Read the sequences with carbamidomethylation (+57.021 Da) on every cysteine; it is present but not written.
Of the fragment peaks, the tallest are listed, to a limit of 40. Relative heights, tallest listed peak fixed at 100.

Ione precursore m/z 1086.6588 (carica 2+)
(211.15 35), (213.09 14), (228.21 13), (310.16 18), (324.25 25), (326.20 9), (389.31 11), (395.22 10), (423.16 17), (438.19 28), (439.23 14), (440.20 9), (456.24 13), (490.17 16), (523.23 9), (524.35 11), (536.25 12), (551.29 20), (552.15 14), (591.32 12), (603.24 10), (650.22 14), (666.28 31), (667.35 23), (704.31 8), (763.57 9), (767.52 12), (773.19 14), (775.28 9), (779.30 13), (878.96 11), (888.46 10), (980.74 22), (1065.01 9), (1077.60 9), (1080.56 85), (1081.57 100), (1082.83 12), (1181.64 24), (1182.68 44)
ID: VIPILNLDITPPIGLLTNQK
Estimated confidence: 99%
Molecular formula: C101H174N24O28
Error: +4.7 ppm
Explained intensity: 35%
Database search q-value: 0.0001
Residues whose order the peaks leave open: V1-I2, D8-I9, P11-L15, T17-K20
Peak labels: y4 490.17, y5 603.24, y10 1080.56, y11 1181.64, y11 2+ 591.32, y18 2+ 980.74, b2 213.09, b3 310.16, b4 423.16, b5 536.25, b6 650.22, b7 763.57, a4 395.22, parent-H2O 2+ 1077.60

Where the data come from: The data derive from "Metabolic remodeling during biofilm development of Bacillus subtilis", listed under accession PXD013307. Organism of origin: Bacillus subtilis subsp. subtilis NCIB 3610 = ATCC 6051 = DSM 10. The protein sample was treated with trypsin for digestion. Which fragmentation method? HCD. Fragment m/z values are accurate only to about 0.5.